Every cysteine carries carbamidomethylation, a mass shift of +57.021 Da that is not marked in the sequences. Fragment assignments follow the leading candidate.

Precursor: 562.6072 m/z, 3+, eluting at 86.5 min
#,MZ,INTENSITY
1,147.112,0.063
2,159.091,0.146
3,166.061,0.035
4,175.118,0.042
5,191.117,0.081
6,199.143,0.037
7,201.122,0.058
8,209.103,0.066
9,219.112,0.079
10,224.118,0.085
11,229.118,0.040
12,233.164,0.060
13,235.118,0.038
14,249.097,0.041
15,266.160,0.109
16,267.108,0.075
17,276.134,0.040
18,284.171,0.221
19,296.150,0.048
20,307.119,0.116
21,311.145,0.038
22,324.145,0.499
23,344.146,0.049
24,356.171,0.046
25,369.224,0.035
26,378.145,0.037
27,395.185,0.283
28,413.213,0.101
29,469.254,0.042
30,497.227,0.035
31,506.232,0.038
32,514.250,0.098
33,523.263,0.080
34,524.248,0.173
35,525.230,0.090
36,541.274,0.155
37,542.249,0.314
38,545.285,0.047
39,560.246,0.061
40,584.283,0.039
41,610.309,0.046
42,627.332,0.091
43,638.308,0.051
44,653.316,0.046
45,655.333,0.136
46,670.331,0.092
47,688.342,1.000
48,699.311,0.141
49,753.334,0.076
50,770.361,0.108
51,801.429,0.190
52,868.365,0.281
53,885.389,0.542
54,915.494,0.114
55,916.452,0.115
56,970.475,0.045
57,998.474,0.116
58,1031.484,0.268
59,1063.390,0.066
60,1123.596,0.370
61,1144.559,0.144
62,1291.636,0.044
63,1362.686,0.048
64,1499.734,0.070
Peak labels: 147.112 y1 | 159.091 immonium W | 191.117 int. AF-CO | 201.122 int. ID-CO | 209.103 int. HA | 219.112 int. AF | 229.118 int. ID | 249.097 int. EH-H2O | 266.160 y2-H2O | 267.108 int. EH | 276.134 int. FQ | 284.171 y2 | 296.150 a2 | 324.145 b2 | 344.146 int. IDD | 356.171 int. HAF | 395.185 b3 | 413.213 y3 | 469.254 int. HAFI | 523.263 y4-H2O | 524.248 b4-H2O | 541.274 y4 | 542.249 b4 | 655.333 b5 | 670.331 y5-H2O | 688.342 y5 | 770.361 b6 | 801.429 y6 | 885.389 b7 | 916.452 y7 | 970.475 a8 | 998.474 b8 | 1031.484 y8 | 1144.559 y9 | 1291.636 y10 | 1362.686 y11 | 1499.734 y12
Proposed peptides:
1. WHAFIDDIFQEHK | almost certain
Molecular formula: C80H108N20O21 | Backbone bonds with an ion: 12 of 12 | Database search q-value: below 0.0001 | Measured neutral mass: 1684.800 Da

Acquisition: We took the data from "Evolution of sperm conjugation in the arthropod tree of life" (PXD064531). Sample conditions: organism: Cuerna striata; material: spermatostyles (pooled from several males); extract: SDS-PAGE gel slice, in-gel tryptic digest; fraction: gel slice 2. The peptides result from digestion with trypsin. Instrument: Orbitrap Fusion Lumos.